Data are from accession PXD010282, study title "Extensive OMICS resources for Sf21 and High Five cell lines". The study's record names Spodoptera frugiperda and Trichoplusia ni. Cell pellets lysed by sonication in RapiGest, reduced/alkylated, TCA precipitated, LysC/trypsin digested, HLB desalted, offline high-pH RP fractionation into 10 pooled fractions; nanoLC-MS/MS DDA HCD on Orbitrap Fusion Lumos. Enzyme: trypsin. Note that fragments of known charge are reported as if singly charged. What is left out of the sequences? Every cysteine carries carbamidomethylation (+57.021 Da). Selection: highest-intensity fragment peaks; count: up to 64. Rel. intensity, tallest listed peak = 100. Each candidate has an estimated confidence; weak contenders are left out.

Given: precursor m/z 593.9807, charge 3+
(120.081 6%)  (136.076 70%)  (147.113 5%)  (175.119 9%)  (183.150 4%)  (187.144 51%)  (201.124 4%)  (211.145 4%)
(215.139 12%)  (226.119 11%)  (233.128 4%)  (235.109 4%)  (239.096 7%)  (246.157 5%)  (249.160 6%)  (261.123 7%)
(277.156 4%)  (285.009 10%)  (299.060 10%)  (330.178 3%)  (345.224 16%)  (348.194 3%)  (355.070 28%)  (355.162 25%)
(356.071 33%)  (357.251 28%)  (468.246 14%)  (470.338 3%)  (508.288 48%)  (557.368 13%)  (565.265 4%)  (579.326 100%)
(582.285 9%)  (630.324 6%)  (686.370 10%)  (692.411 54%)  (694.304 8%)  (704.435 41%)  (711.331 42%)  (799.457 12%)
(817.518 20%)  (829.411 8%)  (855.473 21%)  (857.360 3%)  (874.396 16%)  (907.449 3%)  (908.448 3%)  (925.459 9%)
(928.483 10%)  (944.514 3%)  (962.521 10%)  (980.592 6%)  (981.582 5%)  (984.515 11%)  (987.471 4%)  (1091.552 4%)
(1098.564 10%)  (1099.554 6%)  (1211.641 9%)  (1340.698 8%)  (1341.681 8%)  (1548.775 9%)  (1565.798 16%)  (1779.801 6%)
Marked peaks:
175.12	y1 +R
246.16	y2 +A
345.22	y3 +V
508.29	y4 +Y
579.33	y5 +A
692.41	y6 +L
855.47	y7 +Y
984.52	y8 +E
1098.56	y9 +N
1211.64	y10 +L
1340.70	y11 +E
1565.80	y13 +PQ
215.14	b2 +TI
925.46	b8
1548.78	y13-NH3
907.45	b8-H2O
187.14	a2
183.15	int. IP-CO
211.15	int. IP
226.12	int. PQ
235.11	int. AY
249.16	int. YL-CO
277.16	int. YL
348.19	int. YLA
355.16	int. PQE
468.25	int. IPQE
582.29	int. PQELN
711.33	int. PQELNE
136.08	imm(Y)
908.45	b8-H2O isotope
Putative peptide: TIPQELNEYLAYVAR
Confidence: 99%
Modified residues: none
Elemental formula: C81H126N20O25
Calculated monoisotopic mass: 1778.9203 Da
Precursor error: -0.0 ppm
Bond coverage: 12 of 14
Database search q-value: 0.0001
Measured neutral mass: 1778.920 Da
Order not fixed by the main ion series: T1-I2, P3-Q4